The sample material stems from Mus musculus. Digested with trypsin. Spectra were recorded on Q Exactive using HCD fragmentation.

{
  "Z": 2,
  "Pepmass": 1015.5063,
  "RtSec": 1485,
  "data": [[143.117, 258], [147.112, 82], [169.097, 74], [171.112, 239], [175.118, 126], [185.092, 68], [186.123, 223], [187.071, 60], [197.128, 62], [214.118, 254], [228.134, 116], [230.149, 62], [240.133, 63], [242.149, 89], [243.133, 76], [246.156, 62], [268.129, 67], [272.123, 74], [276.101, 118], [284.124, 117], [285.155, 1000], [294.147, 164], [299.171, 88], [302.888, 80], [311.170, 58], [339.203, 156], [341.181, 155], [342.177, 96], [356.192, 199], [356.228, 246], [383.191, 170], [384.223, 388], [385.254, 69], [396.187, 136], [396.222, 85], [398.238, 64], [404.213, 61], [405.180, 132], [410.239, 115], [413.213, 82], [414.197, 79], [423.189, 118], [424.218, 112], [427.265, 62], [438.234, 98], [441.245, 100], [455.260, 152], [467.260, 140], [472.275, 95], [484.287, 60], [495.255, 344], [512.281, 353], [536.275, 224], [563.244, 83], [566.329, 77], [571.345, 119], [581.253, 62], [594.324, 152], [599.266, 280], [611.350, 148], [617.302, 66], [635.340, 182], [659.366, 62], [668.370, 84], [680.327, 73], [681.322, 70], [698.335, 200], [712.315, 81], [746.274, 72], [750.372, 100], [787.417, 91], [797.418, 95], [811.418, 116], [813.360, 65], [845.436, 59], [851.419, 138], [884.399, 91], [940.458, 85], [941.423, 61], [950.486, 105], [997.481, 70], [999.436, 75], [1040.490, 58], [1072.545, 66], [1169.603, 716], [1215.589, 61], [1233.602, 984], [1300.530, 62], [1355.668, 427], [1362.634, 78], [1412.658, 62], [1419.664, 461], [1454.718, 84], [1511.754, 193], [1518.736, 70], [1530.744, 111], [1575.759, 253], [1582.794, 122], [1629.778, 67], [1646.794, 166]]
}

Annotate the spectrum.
{"147.112": "y1", "294.147": "y2", "423.189": "y3", "536.275": "y4", "635.340": "y5", "750.372": "y6", "851.419": "y7", "950.486": "y8", "1233.602": "y11", "617.302": "y11²⁺", "1362.634": "y12", "1419.664": "y13", "1518.736": "y14", "1575.759": "y15", "1646.794": "y16", "171.112": "b2", "285.155": "b3", "384.223": "b4", "455.260": "b5", "512.281": "b6", "611.350": "b7", "668.370": "b8", "797.418": "b9", "230.149": "y2-CH4SO", "405.180": "y3-H2O", "472.275": "y4-CH4SO", "571.345": "y5-CH4SO", "787.417": "y7-CH4SO", "1072.545": "y10-CH4SO", "1169.603": "y11-CH4SO", "1215.589": "y11-H2O", "1355.668": "y13-CH4SO", "1511.754": "y15-CH4SO", "1582.794": "y16-CH4SO", "1629.778": "y16-NH3", "268.129": "b3-NH3", "438.234": "b5-NH3", "495.255": "b6-NH3", "594.324": "b7-NH3", "143.117": "a2", "356.228": "a4", "427.265": "a5", "484.287": "a6", "186.123": "int VN-CO", "187.071": "int GE", "214.118": "int VN", "228.134": "int VAG", "243.133": "int IE", "284.124": "int GEP", "342.177": "int NVAG", "383.191": "int VGEP", "599.266": "int PGEVTD"}

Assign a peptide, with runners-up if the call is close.
  AVNVAGVGEPGEVTDVIEM[Oxidation]K, 0.99

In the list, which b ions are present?
b2, b3, b4, b5, b6, b7, b8 and b9.

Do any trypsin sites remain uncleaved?
Zero missed sites.

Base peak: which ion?
m/z 285.155: b3, the first 3 residues (AVN), charge 1+.

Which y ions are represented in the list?
y1, y2, y3, y4, y5, y6, y7, y8, y11, y12, y13, y14, y15 and y16.